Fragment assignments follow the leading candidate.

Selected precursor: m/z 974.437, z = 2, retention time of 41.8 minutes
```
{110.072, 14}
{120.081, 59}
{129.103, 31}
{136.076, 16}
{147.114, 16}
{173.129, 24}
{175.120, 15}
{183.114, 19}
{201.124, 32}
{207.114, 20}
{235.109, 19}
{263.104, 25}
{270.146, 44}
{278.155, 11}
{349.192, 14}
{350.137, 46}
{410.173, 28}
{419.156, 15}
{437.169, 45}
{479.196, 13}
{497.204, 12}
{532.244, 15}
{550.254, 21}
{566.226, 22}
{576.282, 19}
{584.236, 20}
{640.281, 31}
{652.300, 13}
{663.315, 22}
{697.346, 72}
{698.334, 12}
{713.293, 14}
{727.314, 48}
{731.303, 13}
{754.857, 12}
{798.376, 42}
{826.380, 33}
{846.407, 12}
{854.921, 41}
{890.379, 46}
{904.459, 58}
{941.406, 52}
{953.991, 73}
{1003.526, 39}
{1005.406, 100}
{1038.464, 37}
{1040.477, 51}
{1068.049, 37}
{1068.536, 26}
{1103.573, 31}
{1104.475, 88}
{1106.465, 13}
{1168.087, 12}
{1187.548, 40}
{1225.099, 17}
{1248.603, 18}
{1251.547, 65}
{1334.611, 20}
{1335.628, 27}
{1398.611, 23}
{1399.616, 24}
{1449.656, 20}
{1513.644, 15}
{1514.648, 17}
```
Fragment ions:
imm F 120.081
y1-H2O 129.103
imm Y 136.076
y1 147.114
a2 173.129
b2-H2O 183.114
b2 201.124
int SF-CO 207.114
int SF 235.109
int FD 263.104
b3-H2O 270.146
y2 278.155
y3 349.192
int SFD 350.137
int FDF 410.173
int SSFD 437.169
int SFDF 497.204
b5-H2O 532.244
b5 550.254
y6-CH4SO 576.282
y6 640.281
y7-CH4SO 663.315
y7 727.314
b7-H2O 826.380
y8 890.379
y9-CH4SO 941.406
y9 1005.406
b9-H2O 1040.477
y10 1104.475
y11-CH4SO 1187.548
y11 1251.547
y12-CH4SO 1334.611
y12 1398.611
y12 13C 1399.616
y13 1513.644
y13 13C 1514.648
Best candidate: ISSFDFFVDYSGSM(ox)AMK [secure]
Mods: oxidation on M14
Formula: C88H126N18O28S2
Theoretical neutral mass: 1946.8430 Da
Bond coverage: 12 of 16
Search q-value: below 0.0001
Neutral mass: 1946.859 Da
Residues the ladder does not order: I1-S2, S3-F4, G12-M14

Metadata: Species in the dataset: Nitratidesulfovibrio vulgaris str. Hildenborough and Methanococcus maripaludis S2. The study examines how membrane proteins change when the methanogenic archaeon Methanococcus maripaludis grows in syntrophic coculture with the bacterium Desulfovibrio vulgaris. Monocultures of each partner and cocultures were grown anaerobically in CCMA medium to stationary phase, in 5 biological replicates each, and analysed by label-free proteomics. Sample conditions: material: whole cells; medium: CCMA medium, anaerobic, 37 °C; time: stationary phase. For digestion, trypsin was used. Instrument = Orbitrap Exploris 480; fragmentation = HCD.